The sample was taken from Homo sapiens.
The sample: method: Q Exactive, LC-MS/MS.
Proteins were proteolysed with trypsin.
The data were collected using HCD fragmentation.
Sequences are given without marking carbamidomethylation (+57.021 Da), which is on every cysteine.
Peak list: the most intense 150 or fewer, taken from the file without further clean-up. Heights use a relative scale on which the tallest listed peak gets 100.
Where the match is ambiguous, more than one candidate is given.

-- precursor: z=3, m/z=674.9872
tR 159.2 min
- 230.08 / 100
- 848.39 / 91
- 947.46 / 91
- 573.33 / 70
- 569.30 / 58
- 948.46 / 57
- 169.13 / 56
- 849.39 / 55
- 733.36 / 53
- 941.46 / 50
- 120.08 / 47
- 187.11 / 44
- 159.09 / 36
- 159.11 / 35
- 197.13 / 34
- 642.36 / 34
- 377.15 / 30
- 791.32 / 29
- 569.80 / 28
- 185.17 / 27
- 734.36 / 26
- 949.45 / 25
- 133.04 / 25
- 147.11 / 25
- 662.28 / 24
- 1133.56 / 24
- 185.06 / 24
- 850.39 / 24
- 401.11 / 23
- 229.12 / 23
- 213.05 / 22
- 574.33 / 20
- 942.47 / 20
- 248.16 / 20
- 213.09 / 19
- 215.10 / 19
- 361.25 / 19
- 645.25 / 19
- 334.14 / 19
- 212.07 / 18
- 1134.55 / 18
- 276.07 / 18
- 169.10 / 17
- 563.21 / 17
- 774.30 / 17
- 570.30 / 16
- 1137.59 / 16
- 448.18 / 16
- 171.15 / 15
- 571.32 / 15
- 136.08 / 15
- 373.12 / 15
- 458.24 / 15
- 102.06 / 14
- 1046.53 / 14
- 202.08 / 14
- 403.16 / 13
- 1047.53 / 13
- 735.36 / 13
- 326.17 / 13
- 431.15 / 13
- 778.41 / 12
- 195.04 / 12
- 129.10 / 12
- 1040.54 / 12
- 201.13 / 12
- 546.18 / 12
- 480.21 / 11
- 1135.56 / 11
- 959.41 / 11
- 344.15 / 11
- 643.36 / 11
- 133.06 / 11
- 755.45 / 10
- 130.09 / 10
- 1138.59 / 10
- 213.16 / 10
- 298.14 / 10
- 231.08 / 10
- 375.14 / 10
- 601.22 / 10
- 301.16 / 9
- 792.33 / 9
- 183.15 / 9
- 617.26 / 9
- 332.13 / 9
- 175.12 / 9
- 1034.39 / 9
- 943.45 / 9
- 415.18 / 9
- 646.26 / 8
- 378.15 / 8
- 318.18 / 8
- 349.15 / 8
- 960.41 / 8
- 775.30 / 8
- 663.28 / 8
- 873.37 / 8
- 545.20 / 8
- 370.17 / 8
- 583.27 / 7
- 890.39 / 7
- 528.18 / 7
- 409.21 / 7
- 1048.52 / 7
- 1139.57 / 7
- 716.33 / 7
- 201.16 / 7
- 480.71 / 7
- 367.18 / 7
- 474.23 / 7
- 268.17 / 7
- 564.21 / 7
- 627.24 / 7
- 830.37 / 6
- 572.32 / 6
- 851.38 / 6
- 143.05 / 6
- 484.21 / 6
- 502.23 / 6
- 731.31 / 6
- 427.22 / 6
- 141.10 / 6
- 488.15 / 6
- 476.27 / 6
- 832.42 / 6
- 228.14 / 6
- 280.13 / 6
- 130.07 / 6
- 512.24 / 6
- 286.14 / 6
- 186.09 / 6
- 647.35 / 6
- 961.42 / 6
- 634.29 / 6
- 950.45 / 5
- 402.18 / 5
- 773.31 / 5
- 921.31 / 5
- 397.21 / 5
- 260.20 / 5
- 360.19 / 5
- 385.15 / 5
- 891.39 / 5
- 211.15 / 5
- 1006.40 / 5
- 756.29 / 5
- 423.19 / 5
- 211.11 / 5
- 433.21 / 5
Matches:
  DNFADVQ(deam)VSVVDCPDLTK | 99%
Chemical formula: C86H135N21O33S; Calculated mass: 2021.9252 Da; Mass error: +7.2 ppm; Source protein: Ester hydrolase C11orf54 (C11orf54, Q9H0W9); Residues: 26-43; Measured neutral mass: 2021.940 Da; Residues whose order the peaks leave open: D1-N2
Marked peaks: 120.08 [imm. F]; 129.10 [y1-H2O]; 130.09 [y1-NH3]; 133.04 [imm. C(cam)]; 147.11 [y1]; 159.11 [internal VS-CO]; 169.10 [internal VS-H2O]; 187.11 [internal VS]; 201.13 [internal VQ(deam)-CO]; 202.08 [a2]; 212.07 [b2-H2O]; 213.05 [b2-NH3]; 213.09 [internal PD]; 215.10 [internal DV]; 229.12 [internal VQ(deam)]; 230.08 [b2]; 231.08 [b2 iso1]; 248.16 [y2]; 276.07 [internal DC]; 286.14 [internal ADV]; 326.17 [internal PDL]; 334.14 [internal FAD]; 344.15 [internal DVQ(deam)]; 349.15 [a3]; 361.25 [y3]; 367.18 [y6++]; 373.12 [internal DCP]; 375.14 [internal VDC]; 377.15 [b3]; 378.15 [b3 iso1]; 415.18 [internal ADVQ(deam)]; 427.22 [internal PDLT]; 433.21 [internal FADV]; 448.18 [b4]; 474.23 [y8++]; 476.27 [y4]; 488.15 [internal DCPD]; 545.20 [b5-H2O]; 546.18 [b5-NH3]; 563.21 [b5]; 564.21 [b5 iso1]; 573.33 [y5]; 574.33 [y5 iso1]; 634.29 [a6]; 645.25 [b6-NH3]; 646.26 [b6-NH3 iso1]; 662.28 [b6]; 663.28 [b6 iso1]; 716.33 [y6-NH3]; 733.36 [y6]; 734.36 [y6 iso1]; 735.36 [y6 iso2]; 773.31 [b7-H2O]; 774.30 [b7-NH3]; 775.30 [b7-NH3 iso1]; 791.32 [b7]; 792.33 [b7 iso1]; 830.37 [y7-H2O]; 848.39 [y7]; 849.39 [y7 iso1]; 850.39 [y7 iso2]; 873.37 [b8-NH3]; 890.39 [b8]; 891.39 [b8 iso1]; 947.46 [y8]; 948.46 [y8 iso1]; 949.45 [y8 iso2]; 950.45 [y8 iso3]; 959.41 [b9-H2O]; 960.41 [b9-H2O iso1]; 961.42 [b9-H2O iso2]; 1046.53 [y9]; 1047.53 [y9 iso1]; 1133.56 [y10]; 1134.55 [y10 iso1]; 1135.56 [y10 iso2]